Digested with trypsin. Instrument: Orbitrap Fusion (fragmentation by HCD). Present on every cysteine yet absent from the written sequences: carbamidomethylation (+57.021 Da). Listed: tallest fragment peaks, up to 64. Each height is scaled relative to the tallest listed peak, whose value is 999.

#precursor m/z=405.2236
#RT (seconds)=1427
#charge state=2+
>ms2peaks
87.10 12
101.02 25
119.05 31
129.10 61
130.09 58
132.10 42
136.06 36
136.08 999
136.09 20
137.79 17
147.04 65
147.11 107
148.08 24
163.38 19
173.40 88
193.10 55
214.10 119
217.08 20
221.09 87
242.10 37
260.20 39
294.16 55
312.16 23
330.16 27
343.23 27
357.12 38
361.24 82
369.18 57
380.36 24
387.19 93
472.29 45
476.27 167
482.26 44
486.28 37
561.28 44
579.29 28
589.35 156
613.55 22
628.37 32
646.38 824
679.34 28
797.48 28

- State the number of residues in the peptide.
  It has 7 residues.

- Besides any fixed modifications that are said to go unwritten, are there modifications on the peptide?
  No, none.

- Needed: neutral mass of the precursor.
  In daltons, 808.433, from (m/z − 1.00728) × 2.

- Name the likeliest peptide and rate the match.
  YGIDTIK (confident)

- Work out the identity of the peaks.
  147.11,y1
260.20,y2
361.24,y3
476.27,y4
589.35,y5
646.38,y6
221.09,b2
129.10,y1-H2O
130.09,y1-NH3
343.23,y3-H2O
628.37,y6-H2O
193.10,a2
387.19,int. GIDT
136.08,imm. Y

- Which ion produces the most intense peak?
  m/z 136.08 is imm. Y: the immonium ion of tyrosine.

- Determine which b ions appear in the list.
  b2.

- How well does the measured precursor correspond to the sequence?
  Theory gives m/z 405.2238; the error is then -0.5 ppm.

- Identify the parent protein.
  Molybdopterin synthase catalytic subunit 1 (moaE1, A0A0D8FUN6), residues 127 to 133.